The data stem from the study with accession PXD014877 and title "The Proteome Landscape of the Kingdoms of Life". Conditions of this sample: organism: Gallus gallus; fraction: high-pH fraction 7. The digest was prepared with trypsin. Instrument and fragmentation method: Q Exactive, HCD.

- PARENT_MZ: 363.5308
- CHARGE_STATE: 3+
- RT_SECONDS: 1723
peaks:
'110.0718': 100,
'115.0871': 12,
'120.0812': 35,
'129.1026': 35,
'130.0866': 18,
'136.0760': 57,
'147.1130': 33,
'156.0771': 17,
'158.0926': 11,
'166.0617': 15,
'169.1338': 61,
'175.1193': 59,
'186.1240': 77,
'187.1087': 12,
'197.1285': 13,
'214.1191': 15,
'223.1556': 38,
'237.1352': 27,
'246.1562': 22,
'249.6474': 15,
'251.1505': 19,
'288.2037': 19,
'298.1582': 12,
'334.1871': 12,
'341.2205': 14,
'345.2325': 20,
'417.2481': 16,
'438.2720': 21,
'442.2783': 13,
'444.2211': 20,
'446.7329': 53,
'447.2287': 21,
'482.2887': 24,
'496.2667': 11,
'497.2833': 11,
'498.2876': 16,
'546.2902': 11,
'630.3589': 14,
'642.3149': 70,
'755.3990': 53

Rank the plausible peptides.
  PVHIC[Carbamidomethyl]HVAR	0.99

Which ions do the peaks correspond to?
175.1193 is y1, 246.1562 is y2, 482.2887 is y4, 642.3149 is y5, 755.3990 is y6, 446.7329 is y7++, 298.1582 is y7+++, 496.2667 is y8++, 197.1285 is b2, 334.1871 is b3, 158.0926 is y1-NH3, 169.1338 is a2, 223.1556 is internal HI-CO, 237.1352 is internal VH, 251.1505 is internal HI, 110.0718 is imm H